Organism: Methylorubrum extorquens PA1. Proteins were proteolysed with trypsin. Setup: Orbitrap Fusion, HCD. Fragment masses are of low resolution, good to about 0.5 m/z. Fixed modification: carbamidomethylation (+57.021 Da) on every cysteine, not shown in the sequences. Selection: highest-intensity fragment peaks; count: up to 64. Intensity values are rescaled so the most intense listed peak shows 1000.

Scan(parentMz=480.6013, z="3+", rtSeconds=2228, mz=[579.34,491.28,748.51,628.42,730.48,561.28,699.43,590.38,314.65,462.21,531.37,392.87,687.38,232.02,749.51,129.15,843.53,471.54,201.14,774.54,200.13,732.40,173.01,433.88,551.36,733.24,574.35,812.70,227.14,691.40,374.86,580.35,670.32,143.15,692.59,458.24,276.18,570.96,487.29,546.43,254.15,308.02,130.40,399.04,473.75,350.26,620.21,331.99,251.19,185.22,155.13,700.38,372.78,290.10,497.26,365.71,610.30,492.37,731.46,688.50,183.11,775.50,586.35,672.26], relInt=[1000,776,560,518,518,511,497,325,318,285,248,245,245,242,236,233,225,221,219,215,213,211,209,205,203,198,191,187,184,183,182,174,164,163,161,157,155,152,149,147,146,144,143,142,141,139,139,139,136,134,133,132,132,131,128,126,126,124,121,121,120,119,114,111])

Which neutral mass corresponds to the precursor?
Taking the proton mass 1.00728 off the m/z and then multiplying by 3 gives 1438.782 Da.

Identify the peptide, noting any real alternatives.
HLGATVIGTVGSAEK 99%

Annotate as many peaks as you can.
276.18 y2 +EK, 491.28 y5 +GSA, 590.38 y6 +V, 691.40 y7 +T, 748.51 y8 +G, 374.86 y8^2, 531.37 y11^2 +TVI, 251.19 b2 +HL, 579.34 b6, 129.15 y1-18, 561.28 b6-18, 551.36 a6, 492.37 y5 M+1, 580.35 b6 M+1